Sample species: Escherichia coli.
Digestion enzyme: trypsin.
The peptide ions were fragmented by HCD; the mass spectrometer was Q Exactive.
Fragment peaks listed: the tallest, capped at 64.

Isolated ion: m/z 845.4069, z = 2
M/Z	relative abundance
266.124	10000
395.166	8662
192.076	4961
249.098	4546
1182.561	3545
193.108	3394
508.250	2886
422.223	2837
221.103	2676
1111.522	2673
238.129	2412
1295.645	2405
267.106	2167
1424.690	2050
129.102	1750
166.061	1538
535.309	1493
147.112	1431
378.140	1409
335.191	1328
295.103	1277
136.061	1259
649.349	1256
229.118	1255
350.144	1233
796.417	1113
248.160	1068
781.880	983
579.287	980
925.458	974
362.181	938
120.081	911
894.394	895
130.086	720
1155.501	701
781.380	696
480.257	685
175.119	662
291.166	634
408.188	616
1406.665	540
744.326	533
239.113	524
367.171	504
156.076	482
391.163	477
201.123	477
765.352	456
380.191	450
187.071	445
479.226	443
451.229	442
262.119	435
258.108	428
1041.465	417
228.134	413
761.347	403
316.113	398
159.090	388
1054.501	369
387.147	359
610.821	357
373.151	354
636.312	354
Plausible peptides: {"(+57.02)-AHEIAGEEFNLSSTK": "75%", "AH(+57.02)EIAGEEFNLSSTK": "10%", "something unlisted": "15%"}
These differ only in where the modification sits.
From protein: DNA polymerase I (polA, P00582)
Protein's organism: Escherichia coli
Precursor neutral mass: 1688.799 Da
Assignments (first sequence):
| m/z | ion |
|---|---|
| 147.112 | y1 |
| 248.160 | y2 |
| 335.191 | y3 |
| 422.223 | y4 |
| 535.309 | y5 |
| 649.349 | y6 |
| 796.417 | y7 |
| 925.458 | y8 |
| 1054.501 | y9 |
| 1111.522 | y10 |
| 1182.561 | y11 |
| 1295.645 | y12 |
| 1424.690 | y13 |
| 781.380 | y14^2+ |
| 266.124 | b2 |
| 395.166 | b3 |
| 508.250 | b4 |
| 579.287 | b5 |
| 636.312 | b6 |
| 765.352 | b7 |
| 894.394 | b8 |
| 1041.465 | b9 |
| 1155.501 | b10 |
| 129.102 | y1-H2O |
| 130.086 | y1-NH3 |
| 1406.665 | y13-H2O |
| 238.129 | a2 |
| 367.171 | a3 |
| 480.257 | a4 |
| 187.071 | int. GE |
| 201.123 | int. LS |
| 228.134 | int. NL |
| 239.113 | int. HE-CO |
| 249.098 | int. HE-H2O |
| 258.108 | int. AGE |
| 262.119 | int. FN |
| 267.106 | int. HE |
| 316.113 | int. GEE |
| 362.181 | int. HEI-H2O |
| 373.151 | int. EFN-H2O |
| 380.191 | int. HEI |
| 387.147 | int. AGEE |
| 391.163 | int. EFN |
| 451.229 | int. HEIA |
| 120.081 | Imm-F |
| 781.880 | y14^2+ 13C |